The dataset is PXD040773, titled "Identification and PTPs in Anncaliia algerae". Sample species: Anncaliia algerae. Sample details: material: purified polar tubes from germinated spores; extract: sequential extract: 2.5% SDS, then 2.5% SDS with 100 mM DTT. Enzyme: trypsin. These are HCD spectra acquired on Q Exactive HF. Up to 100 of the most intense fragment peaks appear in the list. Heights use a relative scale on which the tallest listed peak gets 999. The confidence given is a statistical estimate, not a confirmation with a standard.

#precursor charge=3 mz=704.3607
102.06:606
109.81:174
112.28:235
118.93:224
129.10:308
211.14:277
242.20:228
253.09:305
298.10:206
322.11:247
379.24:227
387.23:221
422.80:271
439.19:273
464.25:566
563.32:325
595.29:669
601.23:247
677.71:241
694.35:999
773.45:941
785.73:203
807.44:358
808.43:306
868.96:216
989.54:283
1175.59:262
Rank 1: DHSVVGVLEGETDPLVSVMK, 99%
Molecular formula: C91H151N23O32S | Monoisotopic mass: 2110.0616 Da | Precursor mass error: -0.6 ppm | Bond coverage: 10 of 19 | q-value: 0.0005 | Protein match: AAA+ ATPase domain-containing protein (H312_00423, A0A059F5C6) | Order not shown by the fragments: D1-H2, S3-V4, V5-G6, G10-E11, T12-D13, P14-L15, S17-K20
Interpreted peaks:
mz,ion
102.06,imm(E)
129.10,y1-H2O
211.14,int PL
253.09,b2
322.11,b3-H2O
387.23,y7++
439.19,b4
464.25,y4
563.32,y5
595.29,b6
694.35,b7
773.45,y7
807.44,b8
989.54,y9
1175.59,y11